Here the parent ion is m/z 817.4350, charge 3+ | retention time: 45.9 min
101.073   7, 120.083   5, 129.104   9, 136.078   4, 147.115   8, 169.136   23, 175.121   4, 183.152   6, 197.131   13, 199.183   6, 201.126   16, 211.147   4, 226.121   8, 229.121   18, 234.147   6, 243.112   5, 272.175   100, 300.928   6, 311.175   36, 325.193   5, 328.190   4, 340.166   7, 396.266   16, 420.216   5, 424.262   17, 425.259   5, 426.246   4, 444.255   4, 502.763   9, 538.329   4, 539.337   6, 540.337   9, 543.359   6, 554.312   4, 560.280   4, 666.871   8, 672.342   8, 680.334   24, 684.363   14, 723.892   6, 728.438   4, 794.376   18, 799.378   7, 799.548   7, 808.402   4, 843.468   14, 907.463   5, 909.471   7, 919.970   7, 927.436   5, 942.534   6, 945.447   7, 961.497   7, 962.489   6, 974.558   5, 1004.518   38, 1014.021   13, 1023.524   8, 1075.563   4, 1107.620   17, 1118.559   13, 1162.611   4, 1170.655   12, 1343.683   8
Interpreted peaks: y1 (147.115); y2 (234.147); y4 (420.216); y6 (680.334); y7 (794.376); y8 (907.463); y9 (1004.518); y9 2+ (502.763); y10 (1118.559); y12 (1343.683); y12 2+ (672.342); y18 2+ (1014.021); b2 (197.131); b3 (311.175); b4 (424.262); b10 (1107.620); b10 2+ (554.312); b12 2+ (666.871); b13 2+ (723.892); y1-H2O (129.104); a2 (169.136); a4 (396.266); int(IP-CO) (183.152); int(IP) (211.147); int(PQ) (226.121); int(QN) (243.112); int(NIP) (325.193); int(PQN) (340.166); int(PIKETD) (684.363); immonium Q (101.073); immonium Y (136.078)
Rank 1: PVNIPIKETDPQNPINPYGESK (99%)
Mods: none; Calculated monoisotopic mass: 2449.2489 Da; Bond coverage: 12 of 21; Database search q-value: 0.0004; Neutral mass: 2449.283 Da; Specificity: one end was not made by the enzyme

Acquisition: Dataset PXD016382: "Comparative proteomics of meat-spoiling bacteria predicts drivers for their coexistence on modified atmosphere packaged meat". Sample conditions: material: bacterial cells; medium: meat simulation medium; time: exponential growth phase. The protease used was trypsin. Fragmentation by HCD; spectra measured on Q Exactive HF-X.